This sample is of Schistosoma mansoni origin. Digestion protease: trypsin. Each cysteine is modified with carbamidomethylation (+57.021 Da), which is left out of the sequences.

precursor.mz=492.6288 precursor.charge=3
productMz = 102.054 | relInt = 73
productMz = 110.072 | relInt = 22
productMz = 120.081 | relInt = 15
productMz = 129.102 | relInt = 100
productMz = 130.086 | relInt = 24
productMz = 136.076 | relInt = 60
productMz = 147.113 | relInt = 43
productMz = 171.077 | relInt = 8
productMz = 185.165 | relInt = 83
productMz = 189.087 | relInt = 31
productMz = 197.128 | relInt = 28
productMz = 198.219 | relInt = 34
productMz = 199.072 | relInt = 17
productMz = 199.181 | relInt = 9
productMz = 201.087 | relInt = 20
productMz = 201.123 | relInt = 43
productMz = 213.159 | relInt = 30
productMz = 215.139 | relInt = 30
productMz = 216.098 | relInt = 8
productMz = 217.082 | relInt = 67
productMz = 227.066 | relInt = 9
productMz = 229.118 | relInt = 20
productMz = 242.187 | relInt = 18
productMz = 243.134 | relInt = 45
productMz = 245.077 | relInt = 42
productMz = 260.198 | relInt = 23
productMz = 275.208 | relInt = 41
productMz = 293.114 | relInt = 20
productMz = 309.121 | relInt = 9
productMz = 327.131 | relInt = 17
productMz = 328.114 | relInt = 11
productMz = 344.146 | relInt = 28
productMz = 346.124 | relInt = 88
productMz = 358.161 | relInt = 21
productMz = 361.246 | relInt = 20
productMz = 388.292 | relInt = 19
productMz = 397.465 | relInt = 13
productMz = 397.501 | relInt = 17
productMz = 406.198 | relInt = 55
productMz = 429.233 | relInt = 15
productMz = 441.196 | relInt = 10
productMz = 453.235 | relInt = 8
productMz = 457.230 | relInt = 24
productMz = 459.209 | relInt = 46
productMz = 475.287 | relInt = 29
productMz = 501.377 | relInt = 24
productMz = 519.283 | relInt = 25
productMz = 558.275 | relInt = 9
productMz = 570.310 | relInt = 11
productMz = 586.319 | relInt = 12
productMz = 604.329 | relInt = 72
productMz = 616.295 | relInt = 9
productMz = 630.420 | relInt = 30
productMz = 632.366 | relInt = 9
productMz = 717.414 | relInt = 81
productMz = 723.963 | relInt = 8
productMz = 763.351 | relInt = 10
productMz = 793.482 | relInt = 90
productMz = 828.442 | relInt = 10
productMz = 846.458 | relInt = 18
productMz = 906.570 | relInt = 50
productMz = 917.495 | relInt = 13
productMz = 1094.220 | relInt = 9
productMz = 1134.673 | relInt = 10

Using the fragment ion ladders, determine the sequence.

The neutral mass calculated from the precursor m/z 492.6288 and charge 3+ is 1474.865 Da.

For the y series, read from the C-terminus and start from water plus a proton (19.018):
y1 147.113: +128.095 = K
y2 275.208: +128.095 = K
y3 388.292: +113.084 = L/I
y4 501.377: +113.085 = L/I
y5 630.420: +129.043 = E
y6 793.482: +163.062 = Y
y7 906.570: +113.088 = L/I
y9 1134.673: +228.103 = a gap (could be D + L/I, or E + V, or M + P, or N + N, in either order)
From the last y ion to the whole peptide (MH+): 341.20 = unidentified residues

From the N-terminus, the b series, with one proton (1.007) as its origin:
b2 213.159: +212.152 = a gap (could be L/I + V, in either order)
b4 457.230: +244.071 = a gap (could be D + E, or M(+15.99) + P, in either order)
b5 570.310: +113.080 = L/I
b7 846.458: +276.148 = a gap (could be L/I + Y, in either order)

Joining the ladders at b 213.159 and y 1134.673: 129.05 = E
Joining the ladders at b 457.230 and y 1134.673: 115.02 = D

That gives <212.152>EDLLYELLKK; these steps do not settle the rest. L stands for leucine or isoleucine, which have the same mass.

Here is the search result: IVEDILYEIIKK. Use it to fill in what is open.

The gap of 212.152 is IV, calculated 212.152.
Its calculated mass is 1474.865 Da, and the precursor gives 1474.865.

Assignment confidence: 99%
Matched peaks: 129.10: y1-H2O, 793.48: y6, 185.17: a2, 102.05: imm. E, 136.08: imm. Y, 406.20: internal LYE, 906.57: y7, 147.11: y1, 275.21: y2, 213.16: b2, 630.42: y5, 344.15: internal VED, 519.28: internal ILYE, 457.23: b4, 501.38: y4, 130.09: y1-NH3, 358.16: internal EDI, 388.29: y3, 846.46: b7, 429.23: a4, 570.31: b5, 1134.67: y9, 828.44: b7-H2O, 632.37: y10 2+
Probably mixed in: SEELVAELENTLK (3+), giving 217.08: b2, 260.20: y2, 346.12: b3, 361.25: y3, 459.21: b4, 475.29: y4, 558.28: b5, 604.33: y5, 717.41: y6, 917.50: y8